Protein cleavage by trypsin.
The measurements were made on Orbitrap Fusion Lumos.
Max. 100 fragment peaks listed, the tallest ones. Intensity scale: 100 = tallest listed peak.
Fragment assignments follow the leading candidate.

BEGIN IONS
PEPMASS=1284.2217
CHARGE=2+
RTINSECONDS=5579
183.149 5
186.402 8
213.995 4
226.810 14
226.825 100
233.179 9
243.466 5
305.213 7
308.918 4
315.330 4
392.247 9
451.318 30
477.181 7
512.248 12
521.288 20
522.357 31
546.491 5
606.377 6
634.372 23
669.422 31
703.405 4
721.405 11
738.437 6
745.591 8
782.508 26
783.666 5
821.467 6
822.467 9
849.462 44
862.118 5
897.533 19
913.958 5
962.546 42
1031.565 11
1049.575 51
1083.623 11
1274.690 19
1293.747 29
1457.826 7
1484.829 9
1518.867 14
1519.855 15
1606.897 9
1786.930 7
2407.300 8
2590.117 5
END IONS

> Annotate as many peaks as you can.
305.213 is whole tag, 392.247 is b1, 451.318 is y1, 512.248 is int(PLWD), 521.288 is b2, 522.357 is y2, 606.377 is a3, 634.372 is b3, 669.422 is y3, 721.405 is b4, 782.508 is y4, 821.467 is a5, 849.462 is b5, 897.533 is y5, 962.546 is b6, 1031.565 is b7-H2O, 1049.575 is b7, 1083.623 is y6, 1274.690 is b9, 1293.747 is y8, 1484.829 is b11, 1518.867 is y10

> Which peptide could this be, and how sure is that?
{"[+304.2071]-SELSQLSPQPLWDIFAK[+304.2071]": "almost certain"}